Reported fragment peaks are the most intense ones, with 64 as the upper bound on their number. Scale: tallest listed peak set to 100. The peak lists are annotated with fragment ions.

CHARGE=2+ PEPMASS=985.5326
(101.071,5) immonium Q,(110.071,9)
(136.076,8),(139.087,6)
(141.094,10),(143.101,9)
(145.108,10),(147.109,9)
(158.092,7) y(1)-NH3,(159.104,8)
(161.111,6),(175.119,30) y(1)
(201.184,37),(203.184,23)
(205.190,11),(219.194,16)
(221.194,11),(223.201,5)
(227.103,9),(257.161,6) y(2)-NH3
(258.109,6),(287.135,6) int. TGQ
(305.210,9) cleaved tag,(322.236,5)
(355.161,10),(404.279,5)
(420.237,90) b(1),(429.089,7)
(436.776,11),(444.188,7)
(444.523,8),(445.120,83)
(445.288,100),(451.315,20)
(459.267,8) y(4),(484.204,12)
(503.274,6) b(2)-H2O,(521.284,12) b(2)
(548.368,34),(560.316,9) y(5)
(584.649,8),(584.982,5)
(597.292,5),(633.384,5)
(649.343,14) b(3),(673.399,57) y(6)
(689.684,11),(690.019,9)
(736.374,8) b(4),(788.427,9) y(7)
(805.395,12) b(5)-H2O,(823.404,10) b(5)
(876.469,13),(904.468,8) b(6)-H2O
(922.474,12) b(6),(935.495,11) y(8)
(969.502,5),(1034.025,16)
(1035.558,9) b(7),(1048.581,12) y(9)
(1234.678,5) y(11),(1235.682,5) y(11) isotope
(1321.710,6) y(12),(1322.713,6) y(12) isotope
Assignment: [iTRAQ8plex]-DTQSSVLFDITGQVR
Probability correct: 90%
Calculated mass: 1969.0423 Da; Intensity explained: 39%; Bond coverage: 12 of 14; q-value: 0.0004; Protein: Major vault protein (Mvp, Q62667); Protein positions: 68-82; Order not shown by the fragments: G12-V14

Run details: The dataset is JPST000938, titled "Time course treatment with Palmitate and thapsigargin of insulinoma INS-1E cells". Sample origin: Rattus rattus. The sample: material: INS-1E insulinoma cells; strain: INS-1E. The digesting enzyme was trypsin. For these measurements the instrument was LTQ Orbitrap Velos and fragmentation was done by HCD.